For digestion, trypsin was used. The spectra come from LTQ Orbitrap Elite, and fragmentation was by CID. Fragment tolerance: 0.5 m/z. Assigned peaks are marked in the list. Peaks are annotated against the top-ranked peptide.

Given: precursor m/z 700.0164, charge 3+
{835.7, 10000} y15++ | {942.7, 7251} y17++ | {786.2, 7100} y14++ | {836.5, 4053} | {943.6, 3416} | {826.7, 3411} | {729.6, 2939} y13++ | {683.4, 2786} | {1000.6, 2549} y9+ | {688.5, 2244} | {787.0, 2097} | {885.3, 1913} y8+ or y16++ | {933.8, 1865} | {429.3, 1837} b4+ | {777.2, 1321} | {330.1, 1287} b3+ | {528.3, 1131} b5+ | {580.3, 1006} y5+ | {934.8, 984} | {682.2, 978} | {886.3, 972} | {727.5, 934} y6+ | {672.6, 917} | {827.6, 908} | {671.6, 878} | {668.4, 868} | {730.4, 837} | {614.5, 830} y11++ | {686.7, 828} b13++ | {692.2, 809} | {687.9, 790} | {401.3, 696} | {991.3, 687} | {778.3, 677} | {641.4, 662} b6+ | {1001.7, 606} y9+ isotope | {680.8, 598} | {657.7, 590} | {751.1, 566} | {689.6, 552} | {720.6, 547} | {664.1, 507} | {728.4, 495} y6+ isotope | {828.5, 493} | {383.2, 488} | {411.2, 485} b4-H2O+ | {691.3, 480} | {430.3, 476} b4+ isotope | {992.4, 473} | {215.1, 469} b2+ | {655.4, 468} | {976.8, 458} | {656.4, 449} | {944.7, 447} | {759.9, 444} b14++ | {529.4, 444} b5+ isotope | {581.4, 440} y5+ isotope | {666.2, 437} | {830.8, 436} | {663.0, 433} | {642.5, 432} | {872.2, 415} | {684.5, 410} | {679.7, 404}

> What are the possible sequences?
VDDVVIDDVKDGTFVNYGK [0.99]

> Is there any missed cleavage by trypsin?
The sequence shows 1: after K10.

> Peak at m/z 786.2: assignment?
Peak m/z 786.2 -> y14++: the last 14 residues (IDDVKDGTFVNYGK), charge 2+.

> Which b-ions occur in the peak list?
b2, b3, b4, b5, b6, b13 and b14.

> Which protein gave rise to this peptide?
Cell wall protein V (cwpV, B6EFG6), residues 401 to 419; number of other genes with the same peptide: 2.